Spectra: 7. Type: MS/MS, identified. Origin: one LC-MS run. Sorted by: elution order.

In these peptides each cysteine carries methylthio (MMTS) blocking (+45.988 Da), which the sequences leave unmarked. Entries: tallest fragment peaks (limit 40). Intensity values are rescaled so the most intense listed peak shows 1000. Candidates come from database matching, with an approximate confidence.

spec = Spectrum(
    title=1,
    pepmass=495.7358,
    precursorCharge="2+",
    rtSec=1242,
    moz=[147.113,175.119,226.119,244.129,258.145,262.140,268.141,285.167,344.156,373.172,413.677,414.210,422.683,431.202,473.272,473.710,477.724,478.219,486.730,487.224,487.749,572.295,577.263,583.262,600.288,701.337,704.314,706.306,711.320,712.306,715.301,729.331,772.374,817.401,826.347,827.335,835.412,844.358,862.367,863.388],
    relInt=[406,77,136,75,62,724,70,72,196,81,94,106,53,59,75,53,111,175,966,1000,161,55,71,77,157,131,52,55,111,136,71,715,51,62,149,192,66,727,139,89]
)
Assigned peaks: y1 +K (147.113) | y2 +D (262.140) | y4 +WE (577.263) | y5 +E (706.306) | b2 +QR (285.167) | b3 +E (414.210) | b4 +W (600.288) | b5 +E (729.331) | b6 +D (844.358) | b6(2+) (422.683) | y2-H2O (244.129) | y3-H2O (373.172) | b2-NH3 (268.141) | b4-NH3 (583.262) | b5-H2O (711.320) | b5-NH3 (712.306) | b6-H2O (826.347) | b6-NH3 (827.335) | b6-H2O(2+) (413.677) | a4 (572.295) | a5 (701.337) | prec-H2O(2+) (486.730) | prec-NH3(2+) (487.224)
Best candidate: QREWEDK [very high, 99%]
Explained intensity: 79%
Bonds covered: 5 of 6
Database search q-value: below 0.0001
Protein match: Zinc finger CCCH domain-containing protein 13 (Zc3h13, E9Q784)
Location: 861-867

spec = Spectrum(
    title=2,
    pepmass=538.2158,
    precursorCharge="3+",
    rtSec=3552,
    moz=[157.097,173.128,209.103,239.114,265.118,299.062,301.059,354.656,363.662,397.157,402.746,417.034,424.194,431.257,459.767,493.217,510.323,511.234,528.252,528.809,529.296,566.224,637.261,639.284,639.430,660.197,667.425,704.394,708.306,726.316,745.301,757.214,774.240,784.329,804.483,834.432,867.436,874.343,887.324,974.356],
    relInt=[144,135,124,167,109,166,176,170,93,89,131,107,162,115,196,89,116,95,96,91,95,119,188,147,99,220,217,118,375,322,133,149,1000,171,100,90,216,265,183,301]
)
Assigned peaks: y3 +TCK (397.157) | y5 +CN (660.197) | y6 +N (774.240) | y7 +I (887.324) | y8 +S (974.356) | b2 +TH (239.114) | b4 +GQ (424.194) | b6 +SQ (639.284) | b7 +S (726.316) | b7(2+) (363.662) | y6-NH3 (757.214) | b5-H2O (493.217) | b7-H2O (708.306) | b7-H2O(2+) (354.656)
Best candidate: THGQSQSINCNTCK [very high, 99%]
Explained intensity: 49%
Bonds covered: 7 of 13
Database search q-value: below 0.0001
Protein match: Vascular endothelial zinc finger 1 (Vezf1, Q9Z162)
Location: 307-320

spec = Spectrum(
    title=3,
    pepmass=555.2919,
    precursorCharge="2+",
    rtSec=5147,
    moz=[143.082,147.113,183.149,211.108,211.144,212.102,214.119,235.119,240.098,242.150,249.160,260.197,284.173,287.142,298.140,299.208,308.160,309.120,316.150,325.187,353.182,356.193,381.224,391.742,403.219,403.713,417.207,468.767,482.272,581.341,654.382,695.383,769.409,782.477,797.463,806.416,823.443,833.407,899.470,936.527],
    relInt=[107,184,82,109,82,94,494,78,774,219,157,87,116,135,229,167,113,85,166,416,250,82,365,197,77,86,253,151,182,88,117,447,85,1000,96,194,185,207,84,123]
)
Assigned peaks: y1 +K (147.113) | y2 +H (284.173) | y3 +P (381.224) | y4 +T (482.272) | y5 +V (581.341) | y6 +N (695.383) | y7 +Q (823.443) | y8 +L (936.527) | y8(2+) (468.767) | b2 +[Acetyl]-ML (287.142) | y7-NH3 (806.416) | y7-H2O(2+) (403.219) | y7-NH3(2+) (403.713) | internal LQN (356.193)
Best candidate: [Acetyl]-MLQNVTPHK [very high, 99%]
Explained intensity: 30%
Bonds covered: 8 of 8
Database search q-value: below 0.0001
Protein match: Bromodomain-containing protein 2 (Brd2, Q7JJ13)
Location: 1-9

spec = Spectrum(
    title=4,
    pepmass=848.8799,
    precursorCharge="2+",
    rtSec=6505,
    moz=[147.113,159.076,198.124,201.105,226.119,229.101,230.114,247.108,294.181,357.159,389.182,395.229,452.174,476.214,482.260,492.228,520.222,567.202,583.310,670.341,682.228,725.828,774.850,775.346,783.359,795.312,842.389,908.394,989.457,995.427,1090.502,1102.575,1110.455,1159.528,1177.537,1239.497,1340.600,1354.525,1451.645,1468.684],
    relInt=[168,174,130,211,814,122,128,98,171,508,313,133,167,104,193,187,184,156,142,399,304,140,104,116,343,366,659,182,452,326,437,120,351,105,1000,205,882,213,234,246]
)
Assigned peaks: y1 +K (147.113) | y2 +F (294.181) | y3 +T (395.229) | y4 +S (482.260) | y5 +T (583.310) | y6 +S (670.341) | y8 +GD (842.389) | y9 +F (989.457) | y10 +T (1090.502) | y11 +S (1177.537) | y12 +Y (1340.600) | y14(2+) +PQ (783.359) | b2 +MP (229.101) | b3 +Q (357.159) | b4 +Y (520.222) | y11-H2O (1159.528) | y13-NH3 (1451.645) | y13-H2O(2+) (725.828) | y14-NH3(2+) (774.850) | a2 (201.105) | a4 (492.228) | internal PQ-CO (198.124) | internal PQ (226.119) | internal PQY (389.182) | internal PQYS (476.214) | y14-NH3(2+) M+1 (775.346)
Best candidate: MPQYSTFGDSTSTFK [very high, 99%]
Explained intensity: 73%
Bonds covered: 13 of 14
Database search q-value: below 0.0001
Protein match: Probable helicase senataxin (Setx, A2AKX3)
Location: 599-613

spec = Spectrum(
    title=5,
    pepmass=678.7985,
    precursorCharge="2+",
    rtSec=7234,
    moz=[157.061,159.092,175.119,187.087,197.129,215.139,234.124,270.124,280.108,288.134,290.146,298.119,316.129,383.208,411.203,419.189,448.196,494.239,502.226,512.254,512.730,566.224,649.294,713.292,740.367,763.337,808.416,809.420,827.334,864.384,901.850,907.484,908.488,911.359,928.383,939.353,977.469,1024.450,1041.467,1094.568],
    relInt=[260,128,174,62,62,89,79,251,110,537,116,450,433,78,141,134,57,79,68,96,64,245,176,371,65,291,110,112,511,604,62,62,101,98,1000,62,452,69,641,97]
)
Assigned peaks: y1 +R (175.119) | y2 +D (290.146) | y3 +E (419.189) | y4 +M[Oxidation] (566.224) | y5 +F (713.292) | y6 +N (827.334) | y7 +T (928.383) | y8 +L (1041.467) | b2 +EW (316.129) | y4-CH4SO (502.226) | y5-CH4SO (649.294) | y6-CH4SO (763.337) | y7-CH4SO (864.384) | y7-NH3 (911.359) | y8-CH4SO (977.469) | y8-NH3 (1024.450) | b2-H2O (298.119) | b3-H2O (411.203) | b4-H2O (512.254) | a2 (288.134) | internal LT-H2O (197.129) | internal LT (215.139) | immonium W (159.092)
Best candidate: EWLTNFM[Oxidation]EDR [very high, 99%]
Explained intensity: 80%
Bonds covered: 8 of 9
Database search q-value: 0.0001

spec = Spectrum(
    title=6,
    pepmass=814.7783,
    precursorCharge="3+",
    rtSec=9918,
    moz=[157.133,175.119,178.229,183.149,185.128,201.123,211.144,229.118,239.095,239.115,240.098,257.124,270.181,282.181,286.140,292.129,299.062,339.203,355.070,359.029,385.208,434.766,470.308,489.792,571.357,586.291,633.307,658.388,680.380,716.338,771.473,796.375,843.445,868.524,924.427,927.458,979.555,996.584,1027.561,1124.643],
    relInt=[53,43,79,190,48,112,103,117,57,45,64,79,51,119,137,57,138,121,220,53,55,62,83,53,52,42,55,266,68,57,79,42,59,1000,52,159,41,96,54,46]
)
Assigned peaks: y1 +R (175.119) | y4 +PVV (470.308) | y5 +T (571.357) | y6 +S (658.388) | y7 +I (771.473) | y8 +P (868.524) | y8(2+) (434.766) | y9 +Q (996.584) | y10 +Q (1124.643) | b2 +AL (185.128) | b3 +P (282.181) | b9 (1027.561) | y9-NH3 (979.555) | y9-H2O(2+) (489.792) | a2 (157.133) | internal LP-CO (183.149) | internal IS (201.123) | internal LP (211.144) | internal QQ (257.124) | internal STP (286.140) | internal YQ (292.129) | internal PIQ (339.203) | internal STPV (385.208) | internal PIQMY (633.307) | internal PLPIQM (680.380) | internal PIQMYY (796.375)
Best candidate: ALPLPIQMYYQQQPISTPVVR [very high, 99%]
Explained intensity: 72%
Bonds covered: 11 of 20
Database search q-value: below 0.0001
Protein match: AT-rich interactive domain-containing protein 2 (Arid2, E9Q7E2)
Location: 603-623

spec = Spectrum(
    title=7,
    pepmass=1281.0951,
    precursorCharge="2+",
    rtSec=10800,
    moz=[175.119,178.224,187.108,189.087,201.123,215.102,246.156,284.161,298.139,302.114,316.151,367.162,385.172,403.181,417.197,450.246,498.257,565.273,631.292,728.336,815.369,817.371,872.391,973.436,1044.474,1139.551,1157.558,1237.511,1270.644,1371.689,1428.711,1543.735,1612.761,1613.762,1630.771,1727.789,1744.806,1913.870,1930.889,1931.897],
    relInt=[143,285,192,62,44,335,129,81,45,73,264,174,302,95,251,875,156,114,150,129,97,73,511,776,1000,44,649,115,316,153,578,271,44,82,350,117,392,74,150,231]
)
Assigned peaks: y1 +R (175.119) | y2 +A (246.156) | y4 +GF (450.246) | y5 +D (565.273) | y6 +Y (728.336) | y7 +S (815.369) | y8 +G (872.391) | y9 +T (973.436) | y10 +A (1044.474) | y11 +L (1157.558) | y12 +L (1270.644) | y13 +T (1371.689) | y14 +G (1428.711) | y15 +D (1543.735) | y16 +S (1630.771) | y17 +N (1744.806) | y18 +W (1930.889) | b2 +DV (215.102) | b3 +T (316.151) | b4 +S (403.181) | b6 +LD (631.292) | b7 +W (817.371) | y11-H2O (1139.551) | y16-H2O (1612.761) | y17-NH3 (1727.789) | y18-NH3 (1913.870) | b3-H2O (298.139) | b4-H2O (385.172) | b5-H2O (498.257) | a2 (187.108) | internal TS (189.087) | internal VT (201.123) | internal DW (302.114) | internal TSLD (417.197) | y16-H2O M+1 (1613.762) | y18 M+1 (1931.897)
Best candidate: DVTSLDWNSDGTLLATGSYDGFAR [very high, 99%]
Explained intensity: 93%
Bonds covered: 20 of 23
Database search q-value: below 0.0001
Protein match: F-box-like/WD repeat-containing protein TBL1X (Tbl1x, Q9QXE7)
Location: 240-263

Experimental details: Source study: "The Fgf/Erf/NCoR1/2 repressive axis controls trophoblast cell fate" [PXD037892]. The sample is from Mus musculus. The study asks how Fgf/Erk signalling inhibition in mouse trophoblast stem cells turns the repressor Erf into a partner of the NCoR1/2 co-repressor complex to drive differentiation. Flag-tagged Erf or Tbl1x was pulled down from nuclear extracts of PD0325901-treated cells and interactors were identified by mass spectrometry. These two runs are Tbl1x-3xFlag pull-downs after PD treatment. Sample conditions: strain: TSGFP trophoblast stem cell line; material: trophoblast stem cells; genotype: Tbl1x-3xFlag overexpression; treatment: PD0325901; dose: 3 µM; extract: anti-FLAG co-immunoprecipitation of nuclear extract, on-bead digest; method: Orbitrap Fusion Lumos. Proteins were subjected to digestion with trypsin. For these spectra the fragmentation method was HCD.